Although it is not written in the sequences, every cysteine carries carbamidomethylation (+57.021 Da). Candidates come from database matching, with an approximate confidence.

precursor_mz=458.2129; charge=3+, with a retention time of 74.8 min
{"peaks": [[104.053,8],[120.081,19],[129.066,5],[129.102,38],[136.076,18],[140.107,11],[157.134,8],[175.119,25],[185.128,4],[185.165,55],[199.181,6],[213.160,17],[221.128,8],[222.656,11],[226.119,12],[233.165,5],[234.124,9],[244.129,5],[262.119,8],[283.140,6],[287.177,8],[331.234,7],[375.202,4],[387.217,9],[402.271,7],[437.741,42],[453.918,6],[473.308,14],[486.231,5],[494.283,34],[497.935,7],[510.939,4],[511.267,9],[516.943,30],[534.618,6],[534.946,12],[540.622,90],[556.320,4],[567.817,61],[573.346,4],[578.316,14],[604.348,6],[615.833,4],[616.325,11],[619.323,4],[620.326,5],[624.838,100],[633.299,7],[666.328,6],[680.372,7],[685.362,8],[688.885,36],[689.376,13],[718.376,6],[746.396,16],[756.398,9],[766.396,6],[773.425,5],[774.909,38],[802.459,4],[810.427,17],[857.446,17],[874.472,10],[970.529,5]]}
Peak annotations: 331.234 (y2 +K[Propionyl]K), 402.271 (y3 +A), 473.308 (y4 +A), 604.348 (y5 +M), 129.102 (y1-18), 104.053 (immonium M), 136.076 (immonium Y)
Putative peptide: DNSTMGYMAAK[Propionyl]K [less likely, 30%]; else DNSTMGYMAAKK[Propionyl] [less likely, 10%]
Measured neutral mass: 1371.617 Da

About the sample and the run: The study's record names Escherichia coli and Homo sapiens. Sample details: strain: A549; material: cells; treatment: no fixation; dose: 1 mM labeling reagent; time: 30 min labeling; medium: Ham's F-12K with 10% FBS. Proteins were subjected to digestion with trypsin. Instrument: Orbitrap Eclipse; fragmentation: HCD.